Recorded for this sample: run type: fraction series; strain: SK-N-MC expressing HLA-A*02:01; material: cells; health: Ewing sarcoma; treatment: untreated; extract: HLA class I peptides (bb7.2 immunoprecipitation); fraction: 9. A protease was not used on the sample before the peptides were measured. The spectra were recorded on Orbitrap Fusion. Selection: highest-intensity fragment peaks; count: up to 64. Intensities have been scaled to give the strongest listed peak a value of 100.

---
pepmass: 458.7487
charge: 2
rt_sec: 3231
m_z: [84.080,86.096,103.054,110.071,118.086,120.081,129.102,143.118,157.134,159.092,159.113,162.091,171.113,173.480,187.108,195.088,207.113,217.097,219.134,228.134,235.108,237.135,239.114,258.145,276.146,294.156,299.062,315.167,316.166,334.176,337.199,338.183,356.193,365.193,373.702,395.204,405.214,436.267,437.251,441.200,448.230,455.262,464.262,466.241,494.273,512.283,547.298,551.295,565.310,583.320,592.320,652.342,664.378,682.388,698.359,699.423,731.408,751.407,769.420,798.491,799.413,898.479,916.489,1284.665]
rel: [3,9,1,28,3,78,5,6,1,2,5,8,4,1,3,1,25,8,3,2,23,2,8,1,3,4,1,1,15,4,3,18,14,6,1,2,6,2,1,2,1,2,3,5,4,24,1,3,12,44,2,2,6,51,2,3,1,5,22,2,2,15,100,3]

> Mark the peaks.
y1 +V (118.086) | y2 +T (219.134) | y3 +H (356.193) | y4 +V (455.262) | y4^2+ (228.134) | y5 +G (512.283) | y6 +A (583.320) | y7 +V (682.388) | y8 +S (769.420) | b2 +FS (235.108) | b3 +V (334.176) | b4 +A (405.214) | b7 +GVH (698.359) | b8 +T (799.413) | y3-H2O (338.183) | y4-H2O (437.251) | y5-H2O (494.273) | y6-H2O (565.310) | y7-H2O (664.378) | y8-H2O (751.407) | b2-H2O (217.097) | b3-H2O (316.166) | a2 (207.113) | p (916.489) | int. VA-CO (143.118) | int. SV-CO (159.113) | int. VA (171.113) | int. SV (187.108) | int. VH (237.135) | int. HT (239.114) | int. SVA (258.145) | int. GVH (294.156) | int. SVAG (315.167) | int. AGVH (365.193) | int. GVHT (395.204) | imm(H) (110.071) | imm(F) (120.081)

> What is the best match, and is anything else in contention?
FSVAGVHTV
Conf.: near certain, 99%

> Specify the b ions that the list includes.
b2, b3, b4, b7 and b8.

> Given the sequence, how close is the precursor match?
The theoretical value, m/z 458.7480, yields a relative error of +1.6 ppm.